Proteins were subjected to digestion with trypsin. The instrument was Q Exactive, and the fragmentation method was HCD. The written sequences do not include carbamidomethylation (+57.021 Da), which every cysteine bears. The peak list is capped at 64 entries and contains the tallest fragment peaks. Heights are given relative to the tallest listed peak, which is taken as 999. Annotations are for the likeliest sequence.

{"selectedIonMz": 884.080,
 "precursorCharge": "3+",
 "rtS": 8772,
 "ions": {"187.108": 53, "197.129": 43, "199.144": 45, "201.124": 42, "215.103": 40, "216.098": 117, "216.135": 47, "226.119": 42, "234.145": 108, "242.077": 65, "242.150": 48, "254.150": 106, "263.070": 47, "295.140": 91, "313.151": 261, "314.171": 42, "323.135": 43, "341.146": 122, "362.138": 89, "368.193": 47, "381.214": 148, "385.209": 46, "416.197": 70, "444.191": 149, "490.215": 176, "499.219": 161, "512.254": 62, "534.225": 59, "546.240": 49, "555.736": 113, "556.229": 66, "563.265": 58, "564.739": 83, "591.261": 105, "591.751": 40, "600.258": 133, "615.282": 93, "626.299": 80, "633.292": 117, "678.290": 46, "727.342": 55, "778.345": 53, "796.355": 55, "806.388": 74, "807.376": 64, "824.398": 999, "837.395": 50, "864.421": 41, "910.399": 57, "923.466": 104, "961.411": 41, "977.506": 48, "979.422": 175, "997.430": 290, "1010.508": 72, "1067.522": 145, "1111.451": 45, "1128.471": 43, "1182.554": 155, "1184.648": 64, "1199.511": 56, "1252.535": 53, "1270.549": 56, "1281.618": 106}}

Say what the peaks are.
234.145 y2
381.214 y3
512.254 y4
626.299 y5
727.342 y6
824.398 y7
923.466 y8
1010.508 y9
1067.522 y10
1182.554 y11
1281.618 y12
534.225 b5
633.292 b6
796.355 b7
910.399 b8
997.430 b9
1128.471 b10
1199.511 b11
1270.549 b12
216.135 y2-18
806.388 y7-18
807.376 y7-17
254.150 b3-18
615.282 b6-18
778.345 b7-18
979.422 b9-18
1111.451 b10-17
1252.535 b12-18
187.108 internal SV
197.129 internal VP
199.144 internal VV
201.124 internal TV
215.103 internal DV
216.098 internal TN
242.150 internal AAV
263.070 internal M[Oxidation]D
295.140 internal PTN-18
313.151 internal PTN
314.171 internal VVD
362.138 internal VM[Oxidation]D
385.209 internal AVVD
444.191 internal PTNM
591.261 internal PTNMF
678.290 internal PTNMFS

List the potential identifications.
1. ATVM[Oxidation]DVYNSMAAVVDGSVPTNMFSK [confident, 99%]